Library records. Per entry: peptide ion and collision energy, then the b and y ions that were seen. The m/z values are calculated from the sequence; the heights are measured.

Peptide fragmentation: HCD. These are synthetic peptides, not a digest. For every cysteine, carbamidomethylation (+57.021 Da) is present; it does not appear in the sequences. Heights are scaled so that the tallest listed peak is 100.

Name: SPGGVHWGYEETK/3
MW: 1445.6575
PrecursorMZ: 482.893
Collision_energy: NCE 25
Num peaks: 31
147.11 4 y1+
185.09 13 b2+
242.11 2 b3+
248.16 15 y2+
268.13 3 b6++
299.14 1 b4+
361.17 1 b7++
377.20 1 y3+
389.69 1 b8++
398.20 1 b5+
456.71 6 y7++
471.22 1 b9++
506.25 2 y4+
525.24 8 y8++
535.26 4 b6+
535.74 2 b10++
574.77 2 y9++
600.26 4 b11++
603.28 7 y10++
631.79 100 y11++
650.78 1 b12++
669.31 3 y5+
680.32 24 y12++
721.34 1 b7+
726.33 14 y6+
778.36 1 b8+
912.41 8 y7+
941.43 1 b9+
1049.47 1 y8+
1070.47 1 b10+
1199.51 1 b11+

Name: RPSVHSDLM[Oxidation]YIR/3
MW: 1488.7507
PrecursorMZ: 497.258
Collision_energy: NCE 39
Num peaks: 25
175.12 32 y1+
254.16 5 b2+
288.20 8 y2+
289.16 39 b5++
332.68 15 b6++
341.19 17 b3+
356.20 1 y5++
390.19 74 b7++
440.26 100 b4+
446.74 12 b8++
451.27 26 y3+
520.25 6 b9++
525.76 1 y8++
577.32 17 b5+
598.30 9 y4+
601.78 1 b10++
664.35 1 b6+
667.33 1 y11++
711.39 6 y5+
779.38 11 b7+
826.41 3 y6+
892.46 1 b8+
913.44 6 y7+
1039.50 1 b9+
1050.50 1 y8+

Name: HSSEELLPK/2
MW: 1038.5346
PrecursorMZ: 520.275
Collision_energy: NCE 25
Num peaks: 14
147.11 4 y1+
225.10 25 b2+
244.17 100 y2+
357.25 5 y3+
398.70 1 b7++
441.17 1 b4+
470.33 6 y4+
570.22 8 b5+
599.38 1 y5+
683.30 26 b6+
728.42 1 y6+
796.38 70 b7+
815.45 25 y7+
902.48 39 y8+

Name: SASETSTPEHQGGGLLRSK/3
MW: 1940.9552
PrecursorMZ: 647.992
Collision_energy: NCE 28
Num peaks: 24
159.08 27 b2+
246.11 11 b3+
375.15 5 b4+
394.24 1 y8++
458.27 2 y9++
476.20 4 b5+
503.33 1 y4+
526.80 8 y10++
563.23 1 b6+
591.32 1 y11++
639.85 65 y12++
664.28 1 b7+
673.44 1 y6+
690.37 29 y13++
730.46 2 y7+
733.89 60 y14++
784.41 100 y15++
787.48 9 y8+
848.93 36 y16++
892.45 97 y17++
915.54 4 y9+
927.97 2 y18++
1052.60 2 y10+
1278.69 3 y12+